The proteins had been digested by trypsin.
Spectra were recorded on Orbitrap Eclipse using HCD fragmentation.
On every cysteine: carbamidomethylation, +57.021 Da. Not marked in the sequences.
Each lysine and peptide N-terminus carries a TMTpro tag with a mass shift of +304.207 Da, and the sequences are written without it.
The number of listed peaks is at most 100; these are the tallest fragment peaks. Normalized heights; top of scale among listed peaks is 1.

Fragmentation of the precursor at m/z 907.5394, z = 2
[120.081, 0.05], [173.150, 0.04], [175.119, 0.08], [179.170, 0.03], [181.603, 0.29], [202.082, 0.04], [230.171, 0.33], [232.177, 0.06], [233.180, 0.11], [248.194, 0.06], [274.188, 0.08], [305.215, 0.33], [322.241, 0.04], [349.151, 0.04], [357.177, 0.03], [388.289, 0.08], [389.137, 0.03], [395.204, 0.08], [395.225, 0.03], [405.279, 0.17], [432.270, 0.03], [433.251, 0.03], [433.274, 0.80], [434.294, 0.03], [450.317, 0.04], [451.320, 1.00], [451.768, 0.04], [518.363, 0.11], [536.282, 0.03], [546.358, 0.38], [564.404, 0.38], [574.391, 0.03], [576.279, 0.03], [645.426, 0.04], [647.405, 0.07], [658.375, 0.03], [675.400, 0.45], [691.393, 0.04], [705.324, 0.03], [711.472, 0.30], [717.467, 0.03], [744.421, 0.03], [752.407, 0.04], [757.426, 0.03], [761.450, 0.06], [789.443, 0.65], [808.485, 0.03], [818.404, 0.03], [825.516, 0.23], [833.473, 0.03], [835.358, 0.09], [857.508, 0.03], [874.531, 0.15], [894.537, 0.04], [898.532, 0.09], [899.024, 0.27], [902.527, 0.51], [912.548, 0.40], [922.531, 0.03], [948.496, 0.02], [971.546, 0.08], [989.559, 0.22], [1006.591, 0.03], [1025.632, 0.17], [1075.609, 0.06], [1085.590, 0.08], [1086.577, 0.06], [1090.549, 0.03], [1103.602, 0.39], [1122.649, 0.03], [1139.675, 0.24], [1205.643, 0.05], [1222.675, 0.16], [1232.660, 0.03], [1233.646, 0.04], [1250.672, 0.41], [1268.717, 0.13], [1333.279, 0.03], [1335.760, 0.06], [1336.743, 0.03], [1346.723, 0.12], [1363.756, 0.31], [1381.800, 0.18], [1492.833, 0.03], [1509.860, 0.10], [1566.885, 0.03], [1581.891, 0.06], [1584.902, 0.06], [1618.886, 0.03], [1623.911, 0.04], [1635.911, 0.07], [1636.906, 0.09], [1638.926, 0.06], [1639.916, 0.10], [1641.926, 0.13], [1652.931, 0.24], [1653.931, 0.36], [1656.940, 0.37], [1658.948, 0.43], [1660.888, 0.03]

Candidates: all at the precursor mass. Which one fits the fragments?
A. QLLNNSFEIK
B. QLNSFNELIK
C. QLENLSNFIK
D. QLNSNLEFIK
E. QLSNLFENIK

C: QLENLSNFIK.

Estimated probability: 99%
Ions assigned: immonium F (120.081); internal-SN (202.082); intact tag (305.215); internal-SNF (349.151); internal-LEN (357.177); a1 (405.279); b1 (433.274); y1-NH3 (434.294); y1 (451.320); a2 (518.363); b2 (546.358); y2 (564.404); a3 (647.405); b3-NH3 (658.375); b3 (675.400); y3 (711.472); a4 (761.450); b4 (789.443); y4-NH3 (808.485); y4 (825.516); a5 (874.531); y5-H2O (894.537); parent-H2O++ (898.532); parent-NH3++ (899.024); b5 (902.527); y5 (912.548); b6-H2O (971.546); b6 (989.559); y6 (1025.632); a7 (1075.609); b7-H2O (1085.590); b7-NH3 (1086.577); b7 (1103.602); y7-NH3 (1122.649); y7 (1139.675); a8 (1222.675); b8-H2O (1232.660); b8-NH3 (1233.646); b8 (1250.672); y8 (1268.717); a9 (1335.760); b9-NH3 (1346.723); b9 (1363.756); y9 (1381.800)